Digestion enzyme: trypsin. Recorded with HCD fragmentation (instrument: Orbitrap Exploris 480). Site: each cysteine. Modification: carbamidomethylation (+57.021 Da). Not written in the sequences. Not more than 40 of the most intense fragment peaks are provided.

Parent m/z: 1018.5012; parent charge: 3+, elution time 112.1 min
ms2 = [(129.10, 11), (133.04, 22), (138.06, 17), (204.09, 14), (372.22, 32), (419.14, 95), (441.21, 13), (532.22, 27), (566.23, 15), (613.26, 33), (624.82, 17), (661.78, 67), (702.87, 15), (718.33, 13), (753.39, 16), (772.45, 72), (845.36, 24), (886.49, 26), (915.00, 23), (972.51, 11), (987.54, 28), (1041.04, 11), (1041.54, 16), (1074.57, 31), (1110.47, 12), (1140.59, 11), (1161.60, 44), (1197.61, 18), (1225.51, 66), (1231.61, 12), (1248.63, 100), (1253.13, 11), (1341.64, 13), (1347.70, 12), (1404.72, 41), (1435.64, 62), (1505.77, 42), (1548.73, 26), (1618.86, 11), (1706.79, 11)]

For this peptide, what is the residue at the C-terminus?
Lysine [K].

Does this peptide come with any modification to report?
Yes - cyclisation to pyroglutamate on the N-terminus.

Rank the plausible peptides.
(-17.03)-QFCLQNAQHDPLLTGVSSSTNPFRPQK - almost certain, 99%

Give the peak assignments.
129.10 [y1-H2O]; 133.04 [immonium C(cam)]; 372.22 [y3]; 419.14 [b3]; 532.22 [b4]; 613.26 [b10^2+]; 624.82 [y11^2+]; 661.78 [b11^2+]; 702.87 [y13^2+]; 718.33 [b12^2+]; 753.39 [y14^2+]; 772.45 [y6]; 845.36 [b7]; 886.49 [y7]; 915.00 [y17^2+]; 972.51 [y18^2+]; 987.54 [y8]; 1041.04 [y19^2+]; 1041.54 [y19^2+ isotope]; 1074.57 [y9]; 1110.47 [b9]; 1140.59 [y21^2+]; 1161.60 [y10]; 1197.61 [y22^2+]; 1225.51 [b10]; 1231.61 [y11-NH3]; 1248.63 [y11]; 1253.13 [y23-NH3^2+]; 1341.64 [b24^2+]; 1347.70 [y12]; 1404.72 [y13]; 1435.64 [b12]; 1505.77 [y14]; 1548.73 [b13]; 1618.86 [y15]; 1706.79 [b15]

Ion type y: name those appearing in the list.
y3, y6, y7, y8, y9, y10, y11, y12, y13, y14, y15, y17, y18, y19, y21 and y22.

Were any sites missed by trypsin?
None present.

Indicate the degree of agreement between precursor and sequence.
Theory gives m/z 1018.5014; the error is then -0.2 ppm.

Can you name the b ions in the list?
b3, b4, b7, b9, b10, b11, b12, b13, b15 and b24.